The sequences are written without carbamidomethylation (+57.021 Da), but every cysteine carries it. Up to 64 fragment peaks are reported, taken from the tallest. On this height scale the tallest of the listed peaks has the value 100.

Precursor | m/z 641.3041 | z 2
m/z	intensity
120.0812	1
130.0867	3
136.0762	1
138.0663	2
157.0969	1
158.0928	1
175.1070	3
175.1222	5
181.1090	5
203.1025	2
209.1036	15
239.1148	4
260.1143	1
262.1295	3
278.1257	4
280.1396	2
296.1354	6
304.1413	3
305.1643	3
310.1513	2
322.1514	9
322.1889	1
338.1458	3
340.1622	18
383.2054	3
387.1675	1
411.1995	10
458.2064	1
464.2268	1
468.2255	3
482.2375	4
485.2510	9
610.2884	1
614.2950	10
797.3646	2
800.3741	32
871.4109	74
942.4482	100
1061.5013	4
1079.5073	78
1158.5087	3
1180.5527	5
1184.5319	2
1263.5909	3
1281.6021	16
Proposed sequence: TTHAAWEYFR, very strong, 99%
Molecular formula: C60H80N16O16
Theoretical neutral mass: 1280.5938 Da
Explained intensity: 91%
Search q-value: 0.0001
Species: Trichoplusia ni
Neutral mass: 1280.594 Da
Residues whose order the peaks leave open: F9-R10
Matched peaks:
- 322.1889: y2
- 485.2510: y3
- 614.2950: y4
- 800.3741: y5
- 871.4109: y6
- 942.4482: y7
- 1079.5073: y8
- 1180.5527: y9
- 203.1025: b2
- 340.1622: b3
- 411.1995: b4
- 482.2375: b5
- 797.3646: b7
- 158.0928: y1-NH3
- 305.1643: y2-NH3
- 468.2255: y3-NH3
- 1061.5013: y8-H2O
- 322.1514: b3-H2O
- 464.2268: b5-H2O
- 175.1070: a2
- 383.2054: a4
- 1281.6021: parent
- 181.1090: HA-CO internal
- 209.1036: HA internal
- 239.1148: TH internal
- 280.1396: HAA internal
- 310.1513: THA internal
- 387.1675: AWE internal
- 458.2064: AAWE internal
- 120.0812: imm. F
- 136.0762: imm. Y

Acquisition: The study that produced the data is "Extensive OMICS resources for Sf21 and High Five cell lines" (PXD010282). The study covers Spodoptera frugiperda and Trichoplusia ni. Recorded for this sample: strain: High Five; material: cells; extract: tryptic peptides, high pH reversed-phase prefractionated; method: MaxQuant Andromeda peak list, HCD FTMS. Proteolysis: trypsin. Multiply charged fragments may be listed at their singly charged m/z, since the data were charge-deconvoluted.